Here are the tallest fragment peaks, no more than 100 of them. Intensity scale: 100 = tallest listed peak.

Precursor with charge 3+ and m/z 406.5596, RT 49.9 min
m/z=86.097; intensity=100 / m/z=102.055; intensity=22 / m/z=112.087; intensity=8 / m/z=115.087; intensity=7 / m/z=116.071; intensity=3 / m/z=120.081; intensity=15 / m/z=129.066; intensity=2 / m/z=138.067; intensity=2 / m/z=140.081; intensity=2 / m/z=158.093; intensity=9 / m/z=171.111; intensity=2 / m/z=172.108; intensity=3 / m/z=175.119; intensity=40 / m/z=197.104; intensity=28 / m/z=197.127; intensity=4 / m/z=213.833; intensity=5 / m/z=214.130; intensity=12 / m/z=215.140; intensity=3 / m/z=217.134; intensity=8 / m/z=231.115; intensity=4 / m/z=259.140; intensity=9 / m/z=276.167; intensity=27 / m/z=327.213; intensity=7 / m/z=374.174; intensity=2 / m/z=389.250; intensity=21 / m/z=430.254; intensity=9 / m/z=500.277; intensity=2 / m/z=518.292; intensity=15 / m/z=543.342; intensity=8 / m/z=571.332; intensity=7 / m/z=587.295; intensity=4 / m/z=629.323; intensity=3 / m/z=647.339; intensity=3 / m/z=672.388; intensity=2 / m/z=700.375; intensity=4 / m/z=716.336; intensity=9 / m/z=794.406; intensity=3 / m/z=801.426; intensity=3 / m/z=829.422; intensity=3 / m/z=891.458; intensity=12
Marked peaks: {"175.119": "y1", "276.167": "y2", "389.250": "y3", "518.292": "y4", "647.339": "y5", "794.406": "y6", "891.458": "y7", "171.111": "b2", "327.213": "b3", "571.332": "b5", "700.375": "b6", "829.422": "b7", "158.093": "y1-17", "259.140": "y2-17", "500.277": "y4-18", "629.323": "y5-18", "543.342": "a5", "801.426": "a7", "197.127": "internal IT-18", "214.130": "internal GR", "215.140": "internal IT", "374.174": "internal PFE", "86.097": "Imm-L/I", "102.055": "Imm-E", "112.087": "Imm-R-17", "120.081": "Imm-F"}
Rank 1: LGRPFEEITR
P(correct): 0.99
Mods: none
Formula: C54H88N16O16
Theoretical neutral mass: 1216.6564 Da
Precursor error: +0.5 ppm
Explained intensity: 79%
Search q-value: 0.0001
Stretches of unproven order: L1-G2

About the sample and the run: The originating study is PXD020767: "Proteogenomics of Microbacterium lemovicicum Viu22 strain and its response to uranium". Species of origin: Microbacterium sp. LEw-1055. Conditions of this sample: strain: Viu22. The digestion used trypsin. Instrument for these spectra: Q Exactive HF.